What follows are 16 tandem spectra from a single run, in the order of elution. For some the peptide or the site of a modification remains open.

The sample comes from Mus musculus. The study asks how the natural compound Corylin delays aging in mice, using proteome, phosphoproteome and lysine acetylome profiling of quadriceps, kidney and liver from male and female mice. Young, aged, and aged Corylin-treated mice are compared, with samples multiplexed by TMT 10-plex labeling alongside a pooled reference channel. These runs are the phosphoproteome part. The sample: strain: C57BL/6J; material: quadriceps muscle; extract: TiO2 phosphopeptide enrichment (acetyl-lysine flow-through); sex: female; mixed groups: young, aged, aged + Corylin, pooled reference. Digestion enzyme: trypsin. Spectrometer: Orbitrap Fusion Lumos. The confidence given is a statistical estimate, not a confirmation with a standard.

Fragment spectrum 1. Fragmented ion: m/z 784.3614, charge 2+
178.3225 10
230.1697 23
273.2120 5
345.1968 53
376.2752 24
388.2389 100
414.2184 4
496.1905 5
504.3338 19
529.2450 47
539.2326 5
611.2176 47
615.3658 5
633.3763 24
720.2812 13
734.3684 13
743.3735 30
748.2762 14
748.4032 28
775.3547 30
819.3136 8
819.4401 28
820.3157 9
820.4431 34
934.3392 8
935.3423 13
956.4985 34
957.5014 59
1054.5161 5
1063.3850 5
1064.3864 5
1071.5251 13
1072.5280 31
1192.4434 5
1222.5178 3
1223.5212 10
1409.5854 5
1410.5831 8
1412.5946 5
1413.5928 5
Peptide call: [TMT6plex]-DC[Methylthio]DHADEQK[TMT6plex] via the M+3 peak
Posterior probability: 99%
Next best: nothing close
Calculated monoisotopic mass: 1563.7063 Da
Neutral mass: 1566.708 Da (M+3 peak)
Fragment ions: 230.1697 whole tag, 345.1968 b1, 376.2752 y1, 504.3338 y2, 615.3658 y3-H2O, 633.3763 y3, 748.4032 y4, 819.4401 y5, 820.4431 y5 M+1, 956.4985 y6, 957.5014 y6 M+1, 1071.5251 y7, 1072.5280 y7 M+1

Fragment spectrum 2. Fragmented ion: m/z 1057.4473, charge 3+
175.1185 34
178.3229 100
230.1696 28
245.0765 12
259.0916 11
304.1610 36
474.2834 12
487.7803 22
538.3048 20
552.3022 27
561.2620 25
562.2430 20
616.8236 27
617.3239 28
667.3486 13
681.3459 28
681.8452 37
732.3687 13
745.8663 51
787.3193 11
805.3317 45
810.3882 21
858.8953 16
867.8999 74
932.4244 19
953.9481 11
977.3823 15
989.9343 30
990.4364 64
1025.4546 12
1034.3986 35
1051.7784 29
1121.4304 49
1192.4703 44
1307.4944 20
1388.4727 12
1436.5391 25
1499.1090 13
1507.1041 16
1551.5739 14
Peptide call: [TMT6plex]-EK[TMT6plex]EEEEEEEDEDASGGDQ[Deamidated]DQEER
Posterior probability: 70%
Next best: [TMT6plex]-EK[TMT6plex]EEEEEEEDEDASGGDQDQ[Deamidated]EER [25%]
Neutral mass: 3169.320 Da
Fragment ions (first sequence): 175.1185 y1, 230.1696 whole tag, 245.0765 int. ED, 259.0916 int. EE, 304.1610 y2, 487.7803 b4^2, 552.3022 b5^2, 561.2620 y4, 616.8236 b6^2, 617.3239 b6^2 M+1, 681.3459 b7^2, 681.8452 b7^2 M+1, 745.8663 b8^2, 787.3193 y6-H2O, 805.3317 y6, 810.3882 b9^2, 858.8953 b10-H2O^2, 867.8999 b10^2, 932.4244 b11^2, 977.3823 y8, 989.9343 b12^2, 990.4364 b12^2 M+1, 1025.4546 b13^2, 1034.3986 y9, 1051.7784 parent-NH3^3, 1121.4304 y10, 1192.4703 y11, 1307.4944 y12, 1436.5391 y13, 1551.5739 y14

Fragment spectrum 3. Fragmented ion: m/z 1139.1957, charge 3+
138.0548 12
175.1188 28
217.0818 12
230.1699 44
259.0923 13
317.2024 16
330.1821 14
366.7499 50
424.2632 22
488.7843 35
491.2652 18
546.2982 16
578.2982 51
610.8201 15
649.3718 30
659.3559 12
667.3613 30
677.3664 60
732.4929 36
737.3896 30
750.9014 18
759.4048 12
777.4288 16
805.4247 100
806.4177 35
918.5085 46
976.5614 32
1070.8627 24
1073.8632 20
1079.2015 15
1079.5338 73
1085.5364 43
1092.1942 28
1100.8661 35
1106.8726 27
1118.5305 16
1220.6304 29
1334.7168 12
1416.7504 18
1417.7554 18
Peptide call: [TMT6plex]-SSSSVQLM[Oxidation]ESSESTNTT[Phospho]IEDEDTK[TMT6plex]VR via the M+1 peak
Posterior probability: 70%
Next best: [TMT6plex]-SSSSVQLM[Oxidation]ESSESTNT[Phospho]TIEDEDTK[TMT6plex]VR via the M+1 peak [10%]; anything else [20%]
Neutral mass: 3414.565 Da (M+1 peak)
Fragment ions (first sequence): 175.1188 y1, 217.0818 int. ES, 230.1699 whole tag, 317.2024 b1, 366.7499 y4^2, 424.2632 y5^2, 488.7843 y6^2, 491.2652 b3, 546.2982 y7^2, 578.2982 b4, 610.8201 y8^2, 649.3718 a5, 659.3559 b5-H2O, 667.3613 y9^2, 677.3664 b5, 732.4929 y4, 759.4048 y11-H3PO4^2, 777.4288 a6, 805.4247 b6, 918.5085 b7, 976.5614 y6, 1220.6304 y8, 1416.7504 y10-H3PO4, 1417.7554 y10-H3PO4 M+1

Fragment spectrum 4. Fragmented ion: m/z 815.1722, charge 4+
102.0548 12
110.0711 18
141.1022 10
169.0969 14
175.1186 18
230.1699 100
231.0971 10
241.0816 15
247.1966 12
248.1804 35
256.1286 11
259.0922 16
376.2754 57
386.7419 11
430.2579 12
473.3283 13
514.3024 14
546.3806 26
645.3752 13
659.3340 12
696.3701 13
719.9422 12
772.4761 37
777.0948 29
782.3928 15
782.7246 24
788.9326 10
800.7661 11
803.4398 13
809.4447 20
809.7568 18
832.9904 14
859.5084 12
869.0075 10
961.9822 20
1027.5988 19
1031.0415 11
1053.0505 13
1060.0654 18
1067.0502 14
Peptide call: [TMT6plex]-NEREPDRQETVPATS[Phospho]PIPASPEGLK[TMT6plex] via the M+1 peak
Posterior probability: 45%
Next best: [TMT6plex]-NEREPDRQETVPAT[Phospho]SPIPASPEGLK[TMT6plex] via the M+1 peak [5%]; [TMT6plex]-NEREPDRQET[Phospho]VPATSPIPASPEGLK[TMT6plex] via the M+1 peak [5%]; anything else [45%]
Neutral mass: 3256.660 Da (M+1 peak)
Fragment ions (first sequence): 102.0548 Imm-E, 230.1699 whole tag, 256.1286 int. PAS, 376.2754 y1, 386.7419 y5^2, 430.2579 y6^2, 514.3024 y8^2, 546.3806 y3, 772.4761 y5, 859.5084 y6, 1027.5988 y8

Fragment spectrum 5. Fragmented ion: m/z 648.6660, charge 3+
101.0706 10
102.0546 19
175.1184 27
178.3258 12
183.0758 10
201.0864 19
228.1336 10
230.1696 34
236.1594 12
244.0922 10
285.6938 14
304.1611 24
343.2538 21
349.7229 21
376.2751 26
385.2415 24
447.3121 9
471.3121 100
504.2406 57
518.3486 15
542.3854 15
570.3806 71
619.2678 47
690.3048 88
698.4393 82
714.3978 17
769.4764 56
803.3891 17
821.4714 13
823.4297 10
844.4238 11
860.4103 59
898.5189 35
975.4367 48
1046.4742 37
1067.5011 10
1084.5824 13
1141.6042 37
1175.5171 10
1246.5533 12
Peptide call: [TMT6plex]-LQVQAEADGLADAEER
Posterior probability: 99%
Next best: nothing close
Calculated monoisotopic mass: 1942.9799 Da
Neutral mass: 1942.976 Da
Specificity: one end was not made by the enzyme
Fragment ions: 101.0706 Imm-Q, 102.0546 Imm-E, 175.1184 y1, 183.0758 int. AE-H2O, 201.0864 int. AE, 228.1336 int. QV, 230.1696 whole tag, 244.0922 int. ADG, 304.1611 y2, 343.2538 b1, 471.3121 b2, 504.2406 y4, 542.3854 a3, 570.3806 b3, 619.2678 y5, 690.3048 y6, 698.4393 b4, 769.4764 b5, 803.3891 y7, 860.4103 y8, 898.5189 b6, 975.4367 y9, 1046.4742 y10, 1084.5824 b8, 1141.6042 b9, 1175.5171 y11, 1246.5533 y12

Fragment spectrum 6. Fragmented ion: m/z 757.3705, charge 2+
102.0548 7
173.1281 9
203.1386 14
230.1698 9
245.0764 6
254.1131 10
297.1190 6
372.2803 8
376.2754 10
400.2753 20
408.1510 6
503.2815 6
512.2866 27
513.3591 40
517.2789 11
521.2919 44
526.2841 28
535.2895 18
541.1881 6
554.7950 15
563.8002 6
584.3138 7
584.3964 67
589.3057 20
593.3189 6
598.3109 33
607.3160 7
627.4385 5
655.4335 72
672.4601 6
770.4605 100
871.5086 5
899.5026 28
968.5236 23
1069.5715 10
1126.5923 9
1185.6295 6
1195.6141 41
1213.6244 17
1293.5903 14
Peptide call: [TMT6plex]-GILAADES[Phospho]TGSIA
Posterior probability: 85%
Next best: [TMT6plex]-GILAADEST[Phospho]GSIA [15%]
Calculated monoisotopic mass: 1512.7276 Da
Neutral mass: 1512.726 Da
Specificity: one end was not made by the enzyme
Fragment ions (first sequence): 102.0548 Imm-E, 203.1386 y2, 230.1698 whole tag, 245.0764 int. DE, 372.2803 a2, 400.2753 b2, 513.3591 b3, 584.3964 b4, 627.4385 a5, 655.4335 b5, 770.4605 b6, 871.5086 a7, 899.5026 b7, 968.5236 b8-H3PO4, 1069.5715 b9-H3PO4, 1126.5923 b10-H3PO4, 1213.6244 b11-H3PO4, 1293.5903 b11-H2O

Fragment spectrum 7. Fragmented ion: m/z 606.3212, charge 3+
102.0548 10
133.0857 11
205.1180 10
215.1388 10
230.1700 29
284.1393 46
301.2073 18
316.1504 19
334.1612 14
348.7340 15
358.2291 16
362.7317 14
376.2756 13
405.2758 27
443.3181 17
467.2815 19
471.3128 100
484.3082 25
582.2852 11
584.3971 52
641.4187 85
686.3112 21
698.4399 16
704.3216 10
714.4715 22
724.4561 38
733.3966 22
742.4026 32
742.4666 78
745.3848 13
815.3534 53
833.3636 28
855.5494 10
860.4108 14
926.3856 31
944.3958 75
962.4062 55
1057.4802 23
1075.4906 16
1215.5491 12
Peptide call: [TMT6plex]-AGLLGTLEEM[Oxidation]RD[Dehydrated]ER
Posterior probability: 45%
Next best: [TMT6plex]-AGLLGTLEEM[Oxidation]RDE[Dehydrated]R [25%]; [TMT6plex]-AGLLGTLEE[Dehydrated]M[Oxidation]RDER [10%]; [TMT6plex]-AGLLGTLE[Dehydrated]EM[Oxidation]RDER [5%]; anything else [15%]
Neutral mass: 1815.942 Da
Fragment ions (first sequence): 102.0548 Imm-E, 215.1388 int. TL, 230.1700 whole tag, 301.2073 b1, 358.2291 b2, 443.3181 a3, 471.3128 b3, 584.3971 b4, 641.4187 b5, 686.3112 y5-H2O, 704.3216 y5, 714.4715 a6, 724.4561 b6-H2O, 742.4666 b6, 815.3534 y6-H2O, 833.3636 y6, 855.5494 b7, 944.3958 y7-H2O, 962.4062 y7, 1057.4802 y8-H2O, 1075.4906 y8, 1215.5491 y10-H2O

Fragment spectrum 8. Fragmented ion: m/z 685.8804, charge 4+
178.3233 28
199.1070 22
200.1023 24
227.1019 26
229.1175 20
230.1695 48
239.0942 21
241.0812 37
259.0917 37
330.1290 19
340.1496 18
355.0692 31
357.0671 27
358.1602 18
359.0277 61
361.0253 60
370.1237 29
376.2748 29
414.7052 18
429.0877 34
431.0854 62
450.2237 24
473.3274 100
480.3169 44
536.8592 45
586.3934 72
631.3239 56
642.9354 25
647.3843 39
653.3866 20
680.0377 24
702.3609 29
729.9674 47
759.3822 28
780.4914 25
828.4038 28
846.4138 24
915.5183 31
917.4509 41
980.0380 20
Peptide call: [TMT6plex]-ATNDAGSALC[Methylthio]TSSIVIK[TMT6plex]EPK[TMT6plex] via the M+2 peak
Posterior probability: 99%
Next best: nothing close
Calculated monoisotopic mass: 2737.4963 Da
Neutral mass: 2739.492 Da (M+2 peak)
Fragment ions: 199.1070 int. EP-CO, 227.1019 int. EP, 230.1695 whole tag, 376.2748 y1, 473.3274 y2, 480.3169 y4^2, 536.8592 y5^2, 586.3934 y6^2, 631.3239 b4, 642.9354 y7^2, 702.3609 b5, 729.9674 y9^2, 759.3822 b6, 780.4914 y10^2, 828.4038 b7-H2O, 846.4138 b7, 917.4509 b8

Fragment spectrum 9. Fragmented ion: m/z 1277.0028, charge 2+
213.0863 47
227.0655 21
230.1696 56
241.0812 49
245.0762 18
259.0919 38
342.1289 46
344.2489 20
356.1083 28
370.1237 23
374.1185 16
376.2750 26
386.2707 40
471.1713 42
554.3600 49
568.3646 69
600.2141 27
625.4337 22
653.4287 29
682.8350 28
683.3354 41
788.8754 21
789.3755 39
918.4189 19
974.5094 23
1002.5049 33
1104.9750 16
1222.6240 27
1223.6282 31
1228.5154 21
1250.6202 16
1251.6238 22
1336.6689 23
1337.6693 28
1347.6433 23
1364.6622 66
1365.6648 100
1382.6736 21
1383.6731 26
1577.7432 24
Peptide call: [TMT6plex]-RVS[Phospho]VC[Methylthio]AETFNPDEEEEDND
Posterior probability: 80%
Next best: [TMT6plex]-RVSVC[Methylthio]AET[Phospho]FNPDEEEEDND [10%]
Neutral mass: 2551.991 Da
Fragment ions (first sequence): 230.1696 whole tag, 342.1289 int. PDE, 356.1083 int. DEE-H2O, 374.1185 int. DEE, 386.2707 b1, 471.1713 int. PDEE, 554.3600 b3-H3PO4, 600.2141 int. PDEEE, 653.4287 b4-H3PO4, 682.8350 b10-H3PO4^2, 683.3354 b10-H3PO4^2 M+1, 788.8754 b12-H3PO4^2, 789.3755 b12-H3PO4^2 M+1, 1002.5049 b7-H3PO4, 1250.6202 b9-H3PO4, 1251.6238 b9-H3PO4 M+1, 1364.6622 b10-H3PO4, 1365.6648 b10-H3PO4 M+1

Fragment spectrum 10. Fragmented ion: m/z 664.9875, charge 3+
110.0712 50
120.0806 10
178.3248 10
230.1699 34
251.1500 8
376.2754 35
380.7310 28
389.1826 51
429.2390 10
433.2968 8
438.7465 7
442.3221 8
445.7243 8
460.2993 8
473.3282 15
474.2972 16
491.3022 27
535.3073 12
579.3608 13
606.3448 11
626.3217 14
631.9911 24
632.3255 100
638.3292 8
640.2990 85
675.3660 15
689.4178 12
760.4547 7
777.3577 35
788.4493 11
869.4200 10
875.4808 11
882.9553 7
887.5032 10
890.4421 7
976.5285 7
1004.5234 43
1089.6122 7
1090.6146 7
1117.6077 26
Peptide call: [TMT6plex]-GTFAS[Phospho]LSELHC[Methylthio]DK[TMT6plex] via the M+1 peak
Posterior probability: 90%
Next best: [TMT6plex]-GTFASLS[Phospho]ELHC[Methylthio]DK[TMT6plex] via the M+1 peak [10%]
Calculated monoisotopic mass: 1990.9299 Da
Neutral mass: 1991.941 Da (M+1 peak)
Fragment ions (first sequence): 110.0712 Imm-H, 120.0806 Imm-F, 230.1699 whole tag, 251.1500 int. LH, 376.2754 y1, 389.1826 y4^2, 445.7243 y5^2, 491.3022 y2, 535.3073 b3, 606.3448 b4, 631.9911 parent-H3PO4^3, 632.3255 parent-H3PO4^3 M+1, 640.2990 y3, 675.3660 b5-H3PO4, 777.3577 y4, 788.4493 b6-H3PO4, 875.4808 b7-H3PO4, 890.4421 y5, 1004.5234 b8-H3PO4, 1117.6077 b9-H3PO4

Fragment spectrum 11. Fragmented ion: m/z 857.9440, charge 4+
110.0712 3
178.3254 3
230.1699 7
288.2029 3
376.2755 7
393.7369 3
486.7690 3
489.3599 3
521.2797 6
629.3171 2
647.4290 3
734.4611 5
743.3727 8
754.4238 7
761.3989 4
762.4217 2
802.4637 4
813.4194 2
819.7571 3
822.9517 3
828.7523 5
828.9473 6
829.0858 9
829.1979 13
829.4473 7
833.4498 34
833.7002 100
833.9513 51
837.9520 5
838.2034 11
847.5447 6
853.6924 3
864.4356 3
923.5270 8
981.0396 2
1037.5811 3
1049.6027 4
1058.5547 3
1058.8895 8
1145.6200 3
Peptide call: [TMT6plex]-VVSRN[Deamidated]GES[Phospho]SELDLQGIRIDSDISGTLK[TMT6plex] via the M+1 peak
Posterior probability: 90%
Next best: nothing close
Calculated monoisotopic mass: 3426.7649 Da
Neutral mass: 3427.747 Da (M+1 peak)
Fragment ions: 230.1699 whole tag, 376.2755 y1, 393.7369 b5^2, 486.7690 b7^2, 489.3599 y2, 521.2797 b8-H3PO4^2, 629.3171 b10-H3PO4^2, 647.4290 y4, 734.4611 y5, 743.3727 b12-H3PO4^2, 802.4637 y13^2, 847.5447 y6, 1049.6027 y8

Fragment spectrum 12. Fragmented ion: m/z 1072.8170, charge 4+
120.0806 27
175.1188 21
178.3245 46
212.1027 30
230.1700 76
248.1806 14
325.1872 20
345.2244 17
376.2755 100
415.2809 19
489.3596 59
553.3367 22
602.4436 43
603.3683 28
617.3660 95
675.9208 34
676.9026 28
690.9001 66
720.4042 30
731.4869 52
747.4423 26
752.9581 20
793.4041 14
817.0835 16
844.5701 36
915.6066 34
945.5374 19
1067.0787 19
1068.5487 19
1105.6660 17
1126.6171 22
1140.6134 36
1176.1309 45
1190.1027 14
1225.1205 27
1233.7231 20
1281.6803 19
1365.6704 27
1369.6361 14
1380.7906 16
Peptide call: [TMT6plex]-AK[TMT6plex]YGK[TMT6plex]DAT[Phospho]NVGDEGGFAPNILEN[Deamidated]NEALELLK[TMT6plex]
Posterior probability: 30%
Next best: [TMT6plex]-AK[TMT6plex]YGK[TMT6plex]DAT[Phospho]NVGDEGGFAPNILENN[Deamidated]EALELLK[TMT6plex] [25%]; [TMT6plex]-AK[TMT6plex]YGK[TMT6plex]DAT[Phospho]NVGDEGGFAPNILENNEALELLK[TMT6plex] via the M+1 peak [25%]; [TMT6plex]-AK[TMT6plex]YGK[TMT6plex]DAT[Phospho]NVGDEGGFAPN[Deamidated]ILENNEALELLK[TMT6plex] [10%]
Neutral mass: 4287.239 Da
Fragment ions (first sequence): 120.0806 Imm-F, 212.1027 int. PN, 230.1700 whole tag, 325.1872 int. PNI, 376.2755 y1, 489.3596 y2, 602.4436 y3, 675.9208 b6^2, 731.4869 y4, 752.9581 b8-H3PO4^2, 793.4041 b16^3, 817.0835 b17^3, 844.5701 y5, 915.6066 y6, 945.5374 b12-H3PO4^2, 1067.0787 b15-H3PO4^2, 1140.6134 b16-H3PO4^2, 1176.1309 b17-H3PO4^2, 1225.1205 b17^2, 1281.6803 b19-H3PO4^2

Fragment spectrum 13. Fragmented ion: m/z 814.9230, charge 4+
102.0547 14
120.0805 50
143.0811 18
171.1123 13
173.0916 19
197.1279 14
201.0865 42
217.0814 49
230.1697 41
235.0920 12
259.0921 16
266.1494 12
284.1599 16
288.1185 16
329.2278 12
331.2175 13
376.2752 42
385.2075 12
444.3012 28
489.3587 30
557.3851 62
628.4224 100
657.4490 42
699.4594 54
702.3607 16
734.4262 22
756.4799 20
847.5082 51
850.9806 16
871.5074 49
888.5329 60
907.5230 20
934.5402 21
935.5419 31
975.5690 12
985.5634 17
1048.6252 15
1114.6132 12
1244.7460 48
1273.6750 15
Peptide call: [TMT6plex]-IVEFLQSFDEITAM[Oxidation]TGDGVN[Deamidated]DAPALK[TMT6plex]
Posterior probability: 20%
Next best: [TMT6plex]-IVEFLQSFDEITAM[Oxidation]TGDGVNDAPALK[TMT6plex] via the M+1 peak [20%]; [TMT6plex]-IVEFLQ[Deamidated]SFDEITAM[Oxidation]TGDGVNDAPALK[TMT6plex] [10%]; anything else [50%]
Neutral mass: 3255.663 Da
Fragment ions (first sequence): 102.0547 Imm-E, 120.0805 Imm-F, 230.1697 whole tag, 329.2278 y4^2, 376.2752 y1, 489.3587 y2, 657.4490 y4

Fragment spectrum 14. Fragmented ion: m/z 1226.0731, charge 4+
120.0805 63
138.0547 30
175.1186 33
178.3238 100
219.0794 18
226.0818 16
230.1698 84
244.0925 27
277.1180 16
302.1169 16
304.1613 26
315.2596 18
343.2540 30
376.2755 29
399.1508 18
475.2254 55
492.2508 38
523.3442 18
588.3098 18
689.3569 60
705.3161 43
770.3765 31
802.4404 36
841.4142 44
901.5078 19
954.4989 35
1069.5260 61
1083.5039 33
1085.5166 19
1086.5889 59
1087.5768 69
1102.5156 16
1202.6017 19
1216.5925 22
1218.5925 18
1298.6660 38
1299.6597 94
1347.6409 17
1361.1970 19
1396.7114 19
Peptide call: [TMT6plex]-LC[Methylthio]Y[Phospho]VALDFEQEMATAAS[Phospho]SSSLEK[TMT6plex]GYELPDGQVITIGNER via the M+2 peak
Posterior probability: 15%
Next best: [TMT6plex]-LC[Methylthio]Y[Phospho]VALDFEQEMATAASSSS[Phospho]LEK[TMT6plex]GYELPDGQVITIGNER via the M+2 peak [15%]; [TMT6plex]-LC[Methylthio]Y[Phospho]VALDFEQEMATAASS[Phospho]SSLEK[TMT6plex]GYELPDGQVITIGNER via the M+2 peak [15%]; [TMT6plex]-LC[Methylthio]Y[Phospho]VALDFEQEMATAASSS[Phospho]SLEK[TMT6plex]GYELPDGQVITIGNER via the M+2 peak [15%]; anything else [40%]
Neutral mass: 4900.263 Da (M+2 peak)
Fragment ions (first sequence): 120.0805 Imm-F, 175.1186 y1, 230.1698 whole tag, 304.1613 y2, 315.2596 a1, 343.2540 b1, 475.2254 y4, 492.2508 b2, 588.3098 y5, 689.3569 y6, 802.4404 y7, 901.5078 y8, 1086.5889 y10, 1298.6660 y12, 1299.6597 y12 M+1

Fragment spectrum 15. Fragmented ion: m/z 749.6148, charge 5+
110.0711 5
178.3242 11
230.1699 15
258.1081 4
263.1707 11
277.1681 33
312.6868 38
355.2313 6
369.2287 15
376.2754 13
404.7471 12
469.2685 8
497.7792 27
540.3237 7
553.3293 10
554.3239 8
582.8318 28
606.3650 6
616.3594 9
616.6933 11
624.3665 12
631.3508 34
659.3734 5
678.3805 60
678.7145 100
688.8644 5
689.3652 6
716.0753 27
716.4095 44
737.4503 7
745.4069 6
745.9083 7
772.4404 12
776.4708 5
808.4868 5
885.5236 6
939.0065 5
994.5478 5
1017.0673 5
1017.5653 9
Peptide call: [TMT6plex]-VSHALAEGLGVIAC[Methylthio]IGEK[TMT6plex]LDEREAGITEK[TMT6plex] via the M+2 peak
Posterior probability: 99%
Next best: nothing close
Calculated monoisotopic mass: 3741.0414 Da
Neutral mass: 3743.038 Da (M+2 peak)
Fragment ions: 110.0711 Imm-H, 230.1699 whole tag, 258.1081 int. AEG, 277.1681 b3^2, 312.6868 b4^2, 369.2287 b5^2, 376.2754 y1, 404.7471 b6^2, 469.2685 b7^2, 497.7792 b8^2, 553.3293 b3, 554.3239 b9^2, 582.8318 b10^2, 606.3650 y3, 616.3594 y12^3, 616.6933 y12^3 M+1, 624.3665 b4, 631.3508 y9^2, 659.3734 y13^3, 678.3805 y14^3, 678.7145 y14^3 M+1, 688.8644 y10^2, 689.3652 y10^2 M+1, 716.0753 y15^3, 716.4095 y15^3 M+1, 737.4503 b5, 745.4069 y11^2, 745.9083 y11^2 M+1, 776.4708 y5, 808.4868 b6, 994.5478 b8, 1017.0673 y14^2, 1017.5653 y14^2 M+1

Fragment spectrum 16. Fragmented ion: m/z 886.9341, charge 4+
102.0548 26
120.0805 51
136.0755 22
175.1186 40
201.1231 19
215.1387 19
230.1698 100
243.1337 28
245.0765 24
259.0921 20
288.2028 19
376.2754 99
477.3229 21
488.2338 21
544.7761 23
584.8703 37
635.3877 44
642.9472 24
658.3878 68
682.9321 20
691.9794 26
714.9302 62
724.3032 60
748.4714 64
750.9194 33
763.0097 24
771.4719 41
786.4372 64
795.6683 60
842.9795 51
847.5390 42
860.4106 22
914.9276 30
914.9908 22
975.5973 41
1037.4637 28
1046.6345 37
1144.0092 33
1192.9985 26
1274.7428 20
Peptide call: [TMT6plex]-GTGLRRS[Phospho]EEEEEEDEDVDLAQVLAYLLR via the M+1 peak
Posterior probability: 55%
Next best: [TMT6plex]-GT[Phospho]GLRRSEEEEEEDEDVDLAQVLAYLLR via the M+1 peak [30%]
Neutral mass: 3543.707 Da (M+1 peak)
Fragment ions (first sequence): 102.0548 Imm-E, 136.0755 Imm-Y, 175.1186 y1, 230.1698 whole tag, 288.2028 y2, 635.3877 y5, 642.9472 b14^3, 724.3032 b16^3, 748.4714 y6, 795.6683 b18^3, 847.5390 y7, 914.9276 b14-H3PO4^2, 975.5973 y8, 1046.6345 y9, 1144.0092 b18-H3PO4^2, 1192.9985 b18^2, 1274.7428 y11